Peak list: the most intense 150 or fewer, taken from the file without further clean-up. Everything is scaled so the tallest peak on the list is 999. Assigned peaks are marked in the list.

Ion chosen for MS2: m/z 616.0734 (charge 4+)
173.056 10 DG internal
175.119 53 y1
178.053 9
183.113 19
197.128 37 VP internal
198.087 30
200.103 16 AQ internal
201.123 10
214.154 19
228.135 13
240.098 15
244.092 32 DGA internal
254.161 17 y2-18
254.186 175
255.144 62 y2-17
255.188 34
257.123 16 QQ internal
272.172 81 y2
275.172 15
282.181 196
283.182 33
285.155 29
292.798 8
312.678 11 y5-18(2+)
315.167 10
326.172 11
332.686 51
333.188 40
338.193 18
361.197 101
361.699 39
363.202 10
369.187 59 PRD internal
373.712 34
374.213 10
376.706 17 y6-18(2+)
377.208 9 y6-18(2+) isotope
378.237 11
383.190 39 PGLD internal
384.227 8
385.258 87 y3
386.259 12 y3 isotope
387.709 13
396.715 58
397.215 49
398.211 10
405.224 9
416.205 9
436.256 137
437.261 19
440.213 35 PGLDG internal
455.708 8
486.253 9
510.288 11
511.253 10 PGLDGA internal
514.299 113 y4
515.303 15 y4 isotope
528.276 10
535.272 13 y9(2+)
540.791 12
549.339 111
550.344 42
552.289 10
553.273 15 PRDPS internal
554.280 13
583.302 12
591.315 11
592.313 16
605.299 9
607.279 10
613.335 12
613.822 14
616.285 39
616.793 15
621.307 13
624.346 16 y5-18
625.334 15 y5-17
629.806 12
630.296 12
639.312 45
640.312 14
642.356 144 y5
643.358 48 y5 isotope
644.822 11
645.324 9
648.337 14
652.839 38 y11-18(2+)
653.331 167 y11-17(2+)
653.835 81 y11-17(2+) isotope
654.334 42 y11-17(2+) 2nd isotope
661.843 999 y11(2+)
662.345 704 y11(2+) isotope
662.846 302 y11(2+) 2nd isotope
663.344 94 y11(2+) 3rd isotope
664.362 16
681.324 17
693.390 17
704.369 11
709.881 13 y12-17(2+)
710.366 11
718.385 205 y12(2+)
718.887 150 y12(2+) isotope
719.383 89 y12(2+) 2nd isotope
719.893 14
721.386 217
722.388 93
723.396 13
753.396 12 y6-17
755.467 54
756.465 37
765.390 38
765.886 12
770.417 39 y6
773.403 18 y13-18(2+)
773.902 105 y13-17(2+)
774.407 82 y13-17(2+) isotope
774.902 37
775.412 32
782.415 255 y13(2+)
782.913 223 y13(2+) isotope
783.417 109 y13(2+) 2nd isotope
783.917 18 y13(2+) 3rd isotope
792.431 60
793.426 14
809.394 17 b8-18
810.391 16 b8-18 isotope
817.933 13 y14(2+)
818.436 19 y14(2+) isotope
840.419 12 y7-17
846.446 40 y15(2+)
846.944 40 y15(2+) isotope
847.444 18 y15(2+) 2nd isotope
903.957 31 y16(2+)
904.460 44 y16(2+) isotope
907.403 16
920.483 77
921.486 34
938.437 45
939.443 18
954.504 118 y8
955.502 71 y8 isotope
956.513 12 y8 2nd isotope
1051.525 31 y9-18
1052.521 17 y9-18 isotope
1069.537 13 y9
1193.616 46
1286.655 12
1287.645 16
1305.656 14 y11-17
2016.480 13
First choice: (ac)-M(ox)VVPGLDGAQIPRDPSQQELPR
Match confidence: 0.90
Mods: acetylation on the N-terminus and oxidation on M1 | Formula: C105H173N31O35S | Calculated mass: 2460.2431 Da | Bond coverage: 14 of 21 | Organism: Homo sapiens

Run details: The sample analysed here came from Homo sapiens. The study asks which proteins human primary monocyte-derived macrophages secrete in extracellular vesicles during influenza A virus infection. Vesicles were isolated from macrophage culture supernatants and analysed by LC-MS/MS. Conditions of this sample: material: extracellular vesicles from monocyte-derived macrophages. The proteins underwent trypsin digestion. Peptide fragmentation: HCD.